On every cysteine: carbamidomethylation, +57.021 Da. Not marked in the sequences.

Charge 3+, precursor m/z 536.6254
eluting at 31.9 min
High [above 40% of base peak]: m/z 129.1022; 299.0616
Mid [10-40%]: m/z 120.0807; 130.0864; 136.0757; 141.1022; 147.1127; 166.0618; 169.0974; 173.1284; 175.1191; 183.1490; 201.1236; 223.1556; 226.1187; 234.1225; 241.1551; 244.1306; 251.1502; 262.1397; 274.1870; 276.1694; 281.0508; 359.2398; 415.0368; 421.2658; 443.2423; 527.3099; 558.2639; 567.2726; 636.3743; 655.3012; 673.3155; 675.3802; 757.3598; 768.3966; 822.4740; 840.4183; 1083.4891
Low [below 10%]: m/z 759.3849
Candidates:
  AQEKDTISVVFKN[+0.9840]K (prob. 0.90)
Theoretical neutral mass: 1606.8566 Da; Bonds covered: 5 of 13; Protein: Hephaestin (cp, A0A8C4EIT7); Residues: 461-474; Neutral mass: 1606.854 Da
Fragment annotation: 120.0807: Imm-F | 129.1022: y1-H2O | 130.0864: y1-NH3 | 147.1127: y1 | 244.1306: y2-H2O | 262.1397: y2 | 636.3743: y5 | 655.3012: b6-H2O | 673.3155: b6 | 768.3966: b7-H2O | 822.4740: y7

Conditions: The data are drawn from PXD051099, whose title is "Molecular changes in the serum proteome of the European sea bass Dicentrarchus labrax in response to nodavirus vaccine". The sample was prepared from Dicentrarchus labrax. Sample conditions: material: blood serum. The protease here was trypsin. Mass spectrometer: Orbitrap Exploris 480.